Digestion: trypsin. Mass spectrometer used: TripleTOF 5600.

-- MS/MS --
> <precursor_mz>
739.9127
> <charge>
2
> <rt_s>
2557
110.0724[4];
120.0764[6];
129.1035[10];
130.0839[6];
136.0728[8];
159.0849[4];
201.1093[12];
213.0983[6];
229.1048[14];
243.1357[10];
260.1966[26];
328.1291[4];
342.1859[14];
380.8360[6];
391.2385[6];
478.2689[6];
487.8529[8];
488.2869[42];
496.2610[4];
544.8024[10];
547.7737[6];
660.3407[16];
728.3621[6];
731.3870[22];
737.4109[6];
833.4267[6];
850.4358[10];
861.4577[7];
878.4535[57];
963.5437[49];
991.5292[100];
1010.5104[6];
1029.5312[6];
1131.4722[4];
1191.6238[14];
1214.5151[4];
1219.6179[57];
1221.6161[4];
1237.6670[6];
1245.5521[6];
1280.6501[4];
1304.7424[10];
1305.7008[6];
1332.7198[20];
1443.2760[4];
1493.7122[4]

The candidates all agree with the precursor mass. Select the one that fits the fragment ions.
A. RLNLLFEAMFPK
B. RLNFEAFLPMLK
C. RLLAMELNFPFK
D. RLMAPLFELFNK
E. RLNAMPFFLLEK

Select B (RLNFEAFLPMLK). Matching b and y ions: 3 for A, 10 for B, 3 for C, 1 for D and 2 for E.

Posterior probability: 99%
Identified fragments: y2 at 260.1966, y3 at 391.2385, y4 at 488.2869, b5 at 660.3407, b6 at 731.3870, b7 at 878.4535, b8 at 991.5292, b9++ at 544.8024, b10 at 1219.6179, b11 at 1332.7198, y1-H2O at 129.1035, y1-NH3 at 130.0839, y10-H2O at 1191.6238, y11-NH3 at 1305.7008, a8 at 963.5437, int. LPM at 342.1859